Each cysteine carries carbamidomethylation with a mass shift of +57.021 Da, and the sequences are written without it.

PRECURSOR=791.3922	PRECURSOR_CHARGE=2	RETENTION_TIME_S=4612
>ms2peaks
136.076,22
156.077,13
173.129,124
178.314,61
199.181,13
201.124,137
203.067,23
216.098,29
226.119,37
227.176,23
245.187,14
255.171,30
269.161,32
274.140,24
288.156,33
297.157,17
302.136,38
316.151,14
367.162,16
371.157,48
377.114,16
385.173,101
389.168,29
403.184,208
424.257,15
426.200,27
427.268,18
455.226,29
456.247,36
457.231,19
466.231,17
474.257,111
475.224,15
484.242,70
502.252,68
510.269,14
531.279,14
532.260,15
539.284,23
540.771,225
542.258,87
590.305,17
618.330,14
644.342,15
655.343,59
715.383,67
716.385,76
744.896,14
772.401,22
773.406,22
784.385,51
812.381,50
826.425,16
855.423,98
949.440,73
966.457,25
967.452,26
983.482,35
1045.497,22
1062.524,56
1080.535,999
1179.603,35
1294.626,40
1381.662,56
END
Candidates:
  SLSDVPQAEISGEHL	almost certain
Molecular formula: C67H108N18O26 | Bond coverage: 11 of 14 | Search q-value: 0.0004 | From protein: Glypican-1 (GPC1, P35052) | Protein positions: 45-59 | Organism: Homo sapiens | Order taken from the database: S1-L2, G12-E13, H14-L15
Marked peaks:
173.13 a2
201.12 b2
203.07 int SD
226.12 int PQ
269.16 y2
288.16 b3
297.16 int PQA
302.14 int SDV
316.15 int LSD
385.17 b4-H2O
403.18 b4
426.20 int PQAE
455.23 y4
474.26 a5
484.24 b5-H2O
502.25 b5
532.26 y10-NH3++
539.28 int PQAEI
540.77 y10++
542.26 y5
590.31 y11++
655.34 y6
784.39 y7
855.42 y8
966.46 y9-NH3
967.45 y9-NH3 isotope
983.48 y9
1062.52 y10-H2O
1080.54 y10
1179.60 y11
1294.63 y12
1381.66 y13

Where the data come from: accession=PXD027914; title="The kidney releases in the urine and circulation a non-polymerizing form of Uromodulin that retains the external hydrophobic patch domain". Organism(s): Homo sapiens. The sample: method: Orbitrap Fusion Lumos, chymotrypsin digest, EThcD. Proteolysis was carried out with chymotrypsin. Note that fragmentation was by HCD.